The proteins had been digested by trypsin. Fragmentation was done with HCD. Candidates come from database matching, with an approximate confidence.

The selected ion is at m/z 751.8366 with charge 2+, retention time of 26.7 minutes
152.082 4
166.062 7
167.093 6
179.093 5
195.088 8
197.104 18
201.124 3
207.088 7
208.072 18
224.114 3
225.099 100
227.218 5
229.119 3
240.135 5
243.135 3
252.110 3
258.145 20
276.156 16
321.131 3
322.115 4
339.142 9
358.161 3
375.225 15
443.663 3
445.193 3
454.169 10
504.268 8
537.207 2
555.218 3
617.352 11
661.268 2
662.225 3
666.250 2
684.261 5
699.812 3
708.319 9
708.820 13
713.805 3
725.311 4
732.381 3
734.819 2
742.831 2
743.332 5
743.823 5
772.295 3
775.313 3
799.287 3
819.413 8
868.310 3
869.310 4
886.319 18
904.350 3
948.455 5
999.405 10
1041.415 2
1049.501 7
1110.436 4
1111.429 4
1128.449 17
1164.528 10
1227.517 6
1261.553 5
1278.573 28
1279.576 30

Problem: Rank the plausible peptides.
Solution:
* SHNDTESDLEVEK [confident]

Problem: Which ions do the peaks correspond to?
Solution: 197.104 = a2; 201.124 = internal DL-28; 207.088 = b2-18; 224.114 = internal HN-28; 225.099 = b2; 229.119 = internal DL; 243.135 = internal LE; 252.110 = internal HN; 258.145 = y2-18; 276.156 = y2; 321.131 = b3-18; 322.115 = b3-17; 339.142 = b3; 358.161 = internal DLE; 375.225 = y3; 443.663 = b8^2+; 445.193 = internal ESDL; 454.169 = b4; 504.268 = y4; 537.207 = b5-18; 555.218 = b5; 617.352 = y5; 666.250 = b6-18; 684.261 = b6; 699.812 = y12-17^2+; 708.319 = y12^2+; 708.820 = y12^2+ iso1; 732.381 = y6; 742.831 = precursor-18^2+; 819.413 = y7; 868.310 = b8-18; 886.319 = b8; 948.455 = y8; 999.405 = b9; 1049.501 = y9; 1110.436 = b10-18; 1111.429 = b10-17; 1128.449 = b10; 1164.528 = y10; 1227.517 = b11; 1261.553 = y11-17; 1278.573 = y11; 1279.576 = y11 iso1

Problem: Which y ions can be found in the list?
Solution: y2, y3, y4, y5, y6, y7, y8, y9, y10, y11 and y12.

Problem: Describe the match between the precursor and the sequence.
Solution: The m/z calculates to 751.8339, so the error is +3.6 ppm.

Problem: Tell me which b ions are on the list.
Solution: b2, b3, b4, b5, b6, b8, b9, b10 and b11.